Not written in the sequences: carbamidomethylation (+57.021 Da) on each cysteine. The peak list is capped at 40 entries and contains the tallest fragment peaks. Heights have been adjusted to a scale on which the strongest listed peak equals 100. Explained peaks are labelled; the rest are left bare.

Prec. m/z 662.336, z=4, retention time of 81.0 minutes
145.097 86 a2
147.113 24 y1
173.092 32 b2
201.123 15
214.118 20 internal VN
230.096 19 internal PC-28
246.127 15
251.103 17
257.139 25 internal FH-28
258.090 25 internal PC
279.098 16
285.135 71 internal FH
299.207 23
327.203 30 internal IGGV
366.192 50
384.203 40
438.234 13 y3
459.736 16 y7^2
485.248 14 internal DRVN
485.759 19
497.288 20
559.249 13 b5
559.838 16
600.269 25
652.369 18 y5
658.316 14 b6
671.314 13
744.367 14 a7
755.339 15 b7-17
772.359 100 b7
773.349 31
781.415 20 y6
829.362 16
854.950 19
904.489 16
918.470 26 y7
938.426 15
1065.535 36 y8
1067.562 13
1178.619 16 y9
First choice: TADDRVNPCIGGVILFHETLYQK
Confidence: confident
Alternatives: -
Modifications: only the fixed ones
Calculated mass: 2645.3272 Da
Explained intensity: 63%
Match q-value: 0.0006
From protein: Fructose-bisphosphate aldolase (ALDOA, A0A3Q2L254)
Residues: 109-131
Organism: Equus caballus
Cleavage: one end was not made by the enzyme

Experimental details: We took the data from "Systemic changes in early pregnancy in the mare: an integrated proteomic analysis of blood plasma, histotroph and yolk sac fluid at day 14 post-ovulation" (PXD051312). Sampled organism(s): Equus caballus. Proteins were digested with trypsin. The fragments were produced by HCD.